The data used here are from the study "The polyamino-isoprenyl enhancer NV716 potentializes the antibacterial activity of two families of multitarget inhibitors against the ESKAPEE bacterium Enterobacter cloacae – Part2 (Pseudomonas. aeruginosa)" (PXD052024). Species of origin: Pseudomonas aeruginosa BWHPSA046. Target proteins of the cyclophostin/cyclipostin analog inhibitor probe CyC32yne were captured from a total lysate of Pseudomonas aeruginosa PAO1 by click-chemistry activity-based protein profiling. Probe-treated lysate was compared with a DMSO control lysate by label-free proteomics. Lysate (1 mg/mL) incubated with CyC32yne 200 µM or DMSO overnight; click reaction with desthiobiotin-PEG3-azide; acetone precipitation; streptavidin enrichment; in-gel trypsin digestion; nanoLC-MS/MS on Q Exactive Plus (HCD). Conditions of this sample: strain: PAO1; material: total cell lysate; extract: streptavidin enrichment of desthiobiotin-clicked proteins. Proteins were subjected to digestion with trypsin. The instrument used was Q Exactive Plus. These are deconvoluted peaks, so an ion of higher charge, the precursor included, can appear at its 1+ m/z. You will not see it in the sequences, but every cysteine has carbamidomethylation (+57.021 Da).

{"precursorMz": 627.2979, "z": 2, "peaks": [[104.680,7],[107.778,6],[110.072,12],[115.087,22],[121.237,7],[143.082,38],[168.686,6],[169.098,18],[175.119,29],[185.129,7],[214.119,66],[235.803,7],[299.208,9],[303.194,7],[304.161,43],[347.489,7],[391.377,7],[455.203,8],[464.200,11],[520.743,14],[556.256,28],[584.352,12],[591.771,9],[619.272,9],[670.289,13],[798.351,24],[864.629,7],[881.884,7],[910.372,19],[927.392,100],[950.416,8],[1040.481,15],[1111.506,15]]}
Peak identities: y1 (175.12), y2 (304.16), y4 (556.26), y5 (670.29), y6 (798.35), y7 (927.39), y7^2+ (464.20), y8 (1040.48), y8^2+ (520.74), y9 (1111.51), y10^2+ (591.77), b2 (143.08), b3 (214.12), y7-NH3 (910.37), a2 (115.09), int. AI (185.13), Imm-H (110.07)
Suggested sequence: AAAIEQNHDER [99%]
Precursor error: +1.3 ppm
Source protein: Proline--tRNA ligase (proS, Q9I502)
Species: Pseudomonas aeruginosa